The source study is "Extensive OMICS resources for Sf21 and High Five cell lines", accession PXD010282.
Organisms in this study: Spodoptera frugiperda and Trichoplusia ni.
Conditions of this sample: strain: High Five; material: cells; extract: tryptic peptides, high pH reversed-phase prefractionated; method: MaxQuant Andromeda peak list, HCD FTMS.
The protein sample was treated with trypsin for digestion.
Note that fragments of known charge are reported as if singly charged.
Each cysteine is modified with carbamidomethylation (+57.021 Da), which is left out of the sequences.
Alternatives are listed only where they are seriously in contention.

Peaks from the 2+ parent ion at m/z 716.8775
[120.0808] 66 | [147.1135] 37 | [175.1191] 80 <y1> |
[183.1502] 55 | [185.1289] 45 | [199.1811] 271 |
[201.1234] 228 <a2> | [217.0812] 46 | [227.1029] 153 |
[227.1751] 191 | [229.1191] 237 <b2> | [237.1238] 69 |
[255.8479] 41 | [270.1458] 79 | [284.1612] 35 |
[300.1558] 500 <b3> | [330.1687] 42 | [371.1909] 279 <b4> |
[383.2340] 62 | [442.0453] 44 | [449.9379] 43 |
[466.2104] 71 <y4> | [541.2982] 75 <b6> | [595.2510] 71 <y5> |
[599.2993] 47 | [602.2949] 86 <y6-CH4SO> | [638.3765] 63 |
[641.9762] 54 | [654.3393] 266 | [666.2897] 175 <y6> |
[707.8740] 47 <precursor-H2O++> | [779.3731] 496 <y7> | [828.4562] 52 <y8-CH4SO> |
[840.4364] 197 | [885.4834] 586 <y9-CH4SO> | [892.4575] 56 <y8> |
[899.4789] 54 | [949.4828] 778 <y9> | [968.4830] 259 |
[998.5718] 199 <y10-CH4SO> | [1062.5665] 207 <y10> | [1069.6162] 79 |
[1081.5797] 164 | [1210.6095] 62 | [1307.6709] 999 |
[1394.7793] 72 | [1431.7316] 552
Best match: DLAALGIIAEGM(ox)SR [99%]
Mods: oxidation on M12 | Molecular formula: C60H105N17O21S | Theoretical neutral mass: 1431.7392 Da | Error: +0.9 ppm | Matched intensity: 50% | Backbone bonds with an ion: 10 of 13 | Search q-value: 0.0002 | Species: Trichoplusia ni | Measured neutral mass: 1431.740 Da